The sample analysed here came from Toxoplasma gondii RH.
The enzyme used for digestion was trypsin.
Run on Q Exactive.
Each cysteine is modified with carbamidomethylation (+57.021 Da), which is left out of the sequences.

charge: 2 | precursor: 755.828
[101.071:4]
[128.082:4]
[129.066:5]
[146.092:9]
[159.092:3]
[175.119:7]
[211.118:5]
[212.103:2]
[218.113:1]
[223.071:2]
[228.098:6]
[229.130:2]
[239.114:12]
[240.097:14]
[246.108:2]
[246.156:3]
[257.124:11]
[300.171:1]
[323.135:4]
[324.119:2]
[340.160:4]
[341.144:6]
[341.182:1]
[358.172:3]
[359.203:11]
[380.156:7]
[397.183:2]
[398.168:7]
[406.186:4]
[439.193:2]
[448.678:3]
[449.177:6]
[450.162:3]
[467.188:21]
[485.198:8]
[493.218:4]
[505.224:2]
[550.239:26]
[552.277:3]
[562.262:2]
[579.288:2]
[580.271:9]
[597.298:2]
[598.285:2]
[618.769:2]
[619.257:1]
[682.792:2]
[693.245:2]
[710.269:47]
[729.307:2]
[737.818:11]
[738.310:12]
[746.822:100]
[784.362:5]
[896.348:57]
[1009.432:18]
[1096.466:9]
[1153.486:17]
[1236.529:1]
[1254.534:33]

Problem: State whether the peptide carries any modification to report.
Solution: No, none to report.

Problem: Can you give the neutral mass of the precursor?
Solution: The value is 1509.641 Da, the product of (m/z − 1.00728) and 2.

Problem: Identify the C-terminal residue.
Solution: Arginine, written R.

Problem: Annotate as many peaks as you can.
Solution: 746.82 (parent-H2O^2); 896.35 (y7); 710.27 (y6); 1254.53 (y11); 550.24 (y5); 1009.43 (y8); 1153.49 (y10); 240.10 (b2-NH3); 239.11 (b2-H2O); 257.12 (b2); 1096.47 (y9); 485.20 (b5-NH3); 398.17 (b4-NH3); 175.12 (y1); 341.14 (b3-NH3); 228.10 (int. TGS-H2O); 784.36 (b7-NH3); 406.19 (y3); 340.16 (b3-H2O); 493.22 (y4); 101.07 (a1); 448.68 (y7^2); 246.16 (y2); 159.09 (imm(W)); 358.17 (b3); 693.25 (y6-NH3); 618.77 (y11-H2O^2); 246.11 (int. TGS); 598.29 (b6-NH3); 682.79 (y12-H2O^2); 397.18 (b4-H2O); 597.30 (b6-H2O); 505.22 (y8^2); 229.13 (a2); 300.17 (int. LW); 1236.53 (y11-H2O); 619.26 (y11-NH3^2)

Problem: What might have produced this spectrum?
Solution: QQTGSLWCGSCAR
Assignment confidence: near certain

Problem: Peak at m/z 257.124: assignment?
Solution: It is b2 at m/z 257.124: the first 2 residues (QQ), charge 1+.

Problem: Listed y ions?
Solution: y1, y2, y3, y4, y5, y6, y7, y8, y9, y10 and y11.

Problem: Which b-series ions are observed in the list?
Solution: b2 and b3.